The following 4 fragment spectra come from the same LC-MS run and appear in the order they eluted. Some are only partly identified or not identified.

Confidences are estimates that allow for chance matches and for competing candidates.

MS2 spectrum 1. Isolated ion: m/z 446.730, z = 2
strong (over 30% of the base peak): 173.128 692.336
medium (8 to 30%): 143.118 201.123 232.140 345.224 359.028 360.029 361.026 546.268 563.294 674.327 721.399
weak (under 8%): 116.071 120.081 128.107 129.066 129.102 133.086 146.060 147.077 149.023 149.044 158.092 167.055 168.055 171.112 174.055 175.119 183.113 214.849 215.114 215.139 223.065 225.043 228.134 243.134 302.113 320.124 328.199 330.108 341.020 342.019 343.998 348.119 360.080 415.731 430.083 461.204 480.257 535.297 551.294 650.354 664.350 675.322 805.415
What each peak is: y1 (175.119) | y4 (563.294) | y5 (692.336) | y6 (805.415) | b2 (201.123) | y1-NH3 (158.092) | y4-NH3 (546.268) | y5-H2O (674.327) | y5-NH3 (675.322) | b2-H2O (183.113) | a2 (173.128) | int. IE-CO (215.139) | int. IE (243.134)
Suggested sequence: SIEEKMR
How sure: likely
Not ruled out: none in contention

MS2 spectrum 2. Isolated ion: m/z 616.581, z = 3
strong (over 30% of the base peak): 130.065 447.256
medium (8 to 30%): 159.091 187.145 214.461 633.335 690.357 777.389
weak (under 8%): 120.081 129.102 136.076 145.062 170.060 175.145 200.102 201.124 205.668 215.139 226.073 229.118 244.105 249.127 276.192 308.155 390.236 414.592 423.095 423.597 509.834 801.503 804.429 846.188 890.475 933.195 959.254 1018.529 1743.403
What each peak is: nothing assigned
Suggested sequence: no peptide assigned

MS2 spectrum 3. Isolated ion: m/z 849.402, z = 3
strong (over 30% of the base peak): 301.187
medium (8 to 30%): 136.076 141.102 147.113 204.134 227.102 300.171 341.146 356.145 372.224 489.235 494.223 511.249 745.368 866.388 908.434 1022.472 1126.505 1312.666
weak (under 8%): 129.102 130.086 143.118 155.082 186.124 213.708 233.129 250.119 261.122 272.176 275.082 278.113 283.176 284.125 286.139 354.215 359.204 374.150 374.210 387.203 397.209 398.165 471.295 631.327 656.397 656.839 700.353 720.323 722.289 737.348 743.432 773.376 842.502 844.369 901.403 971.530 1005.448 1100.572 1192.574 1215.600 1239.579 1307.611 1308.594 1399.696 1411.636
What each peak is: nothing assigned
Suggested sequence: no peptide assigned

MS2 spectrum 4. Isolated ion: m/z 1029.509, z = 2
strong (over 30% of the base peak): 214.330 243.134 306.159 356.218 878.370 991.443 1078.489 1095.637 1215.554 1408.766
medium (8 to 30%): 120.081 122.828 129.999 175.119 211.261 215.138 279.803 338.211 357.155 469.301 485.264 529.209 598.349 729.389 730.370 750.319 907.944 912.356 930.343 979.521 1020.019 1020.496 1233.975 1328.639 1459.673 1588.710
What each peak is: nothing assigned
Suggested sequence: none found

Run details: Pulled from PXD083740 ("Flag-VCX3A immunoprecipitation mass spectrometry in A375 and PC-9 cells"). Sample: Homo sapiens. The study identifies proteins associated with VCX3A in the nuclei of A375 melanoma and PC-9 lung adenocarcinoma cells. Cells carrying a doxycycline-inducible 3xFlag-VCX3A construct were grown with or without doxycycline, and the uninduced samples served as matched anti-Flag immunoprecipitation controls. Recorded for this sample: material: nuclear extract; genotype: doxycycline-inducible 3xFlag-VCX3A; extract: anti-Flag immunoprecipitate. Cleaved with trypsin. The instrument in this experiment was Q Exactive HF; ions were fragmented by HCD.